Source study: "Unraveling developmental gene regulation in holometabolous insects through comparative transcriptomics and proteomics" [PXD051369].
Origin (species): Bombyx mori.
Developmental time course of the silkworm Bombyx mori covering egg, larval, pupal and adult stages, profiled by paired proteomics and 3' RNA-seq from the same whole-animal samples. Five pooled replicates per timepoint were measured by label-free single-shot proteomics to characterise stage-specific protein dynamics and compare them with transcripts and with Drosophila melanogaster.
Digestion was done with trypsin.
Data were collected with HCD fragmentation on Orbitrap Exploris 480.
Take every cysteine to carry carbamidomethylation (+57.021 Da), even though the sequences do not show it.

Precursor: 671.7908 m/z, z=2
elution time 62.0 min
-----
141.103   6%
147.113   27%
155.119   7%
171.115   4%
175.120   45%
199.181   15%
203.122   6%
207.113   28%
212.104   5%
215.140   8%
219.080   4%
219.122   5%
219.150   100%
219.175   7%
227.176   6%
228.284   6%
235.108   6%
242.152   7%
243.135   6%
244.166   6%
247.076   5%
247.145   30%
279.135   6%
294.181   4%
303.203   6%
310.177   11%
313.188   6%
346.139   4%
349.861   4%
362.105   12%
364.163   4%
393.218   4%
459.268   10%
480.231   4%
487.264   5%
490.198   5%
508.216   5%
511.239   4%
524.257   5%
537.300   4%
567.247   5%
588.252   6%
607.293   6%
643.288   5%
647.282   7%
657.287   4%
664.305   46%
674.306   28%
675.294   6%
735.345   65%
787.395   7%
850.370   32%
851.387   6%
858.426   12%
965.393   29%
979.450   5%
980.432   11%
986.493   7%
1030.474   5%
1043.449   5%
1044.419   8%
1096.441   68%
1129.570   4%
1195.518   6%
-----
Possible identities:
1) FVMDDAPNYDR [0.99]
PTMs: none; Formula: C58H83N15O20S; Matched intensity: 56%; Backbone bonds with an ion: 8 of 10; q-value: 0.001; Source protein: Selenoprotein M (A0A8R2G9G1); Residues: 48-58; Precursor neutral mass: 1341.567 Da; Order not shown by the fragments: N8-D10
Peak annotations:
mz,ion
175.120,y1
212.104,int. PN
219.080,int. MD-CO
219.150,a2
247.076,int. MD
247.145,b2
362.105,int. MDD
490.198,int. PNYD
567.247,y4
647.282,y5-NH3
664.305,y5
735.345,y6
850.370,y7
965.393,y8
1096.441,y9
1195.518,y10